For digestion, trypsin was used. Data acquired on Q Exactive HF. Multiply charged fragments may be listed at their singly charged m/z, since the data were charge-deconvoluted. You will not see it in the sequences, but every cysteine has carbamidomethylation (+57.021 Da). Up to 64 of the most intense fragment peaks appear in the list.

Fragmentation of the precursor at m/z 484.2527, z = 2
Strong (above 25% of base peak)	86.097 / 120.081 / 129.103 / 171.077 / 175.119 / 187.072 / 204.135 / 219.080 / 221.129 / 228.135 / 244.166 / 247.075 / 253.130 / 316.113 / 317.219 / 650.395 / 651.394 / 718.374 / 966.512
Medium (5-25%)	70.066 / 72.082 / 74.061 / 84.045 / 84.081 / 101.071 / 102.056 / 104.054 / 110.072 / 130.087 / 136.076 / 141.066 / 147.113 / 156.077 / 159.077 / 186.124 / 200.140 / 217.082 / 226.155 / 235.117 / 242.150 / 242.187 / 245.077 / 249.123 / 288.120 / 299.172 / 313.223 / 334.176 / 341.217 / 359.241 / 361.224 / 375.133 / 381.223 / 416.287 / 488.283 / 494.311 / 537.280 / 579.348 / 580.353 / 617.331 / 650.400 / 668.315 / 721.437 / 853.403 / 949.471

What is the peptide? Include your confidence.
DMAGVLKPH (confidence 99%)

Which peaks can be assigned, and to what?
156.077 [y1 +H], 253.130 [y2 +P], 381.223 [y3 +K], 494.311 [y4 +L], 650.400 [y6 +GV], 721.437 [y7 +A], 361.224 [y7²⁺], 247.075 [b2 +DM], 375.133 [b4 +AG], 219.080 [a2], 228.135 [int. AGV], 341.217 [int. AGVL], 70.066 [immonium P], 72.082 [immonium V], 84.081 [immonium K-NH3], 86.097 [immonium L/I], 104.054 [immonium M], 110.072 [immonium H]

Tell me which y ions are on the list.
y1, y2, y3, y4, y6 and y7.

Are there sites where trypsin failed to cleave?
None present.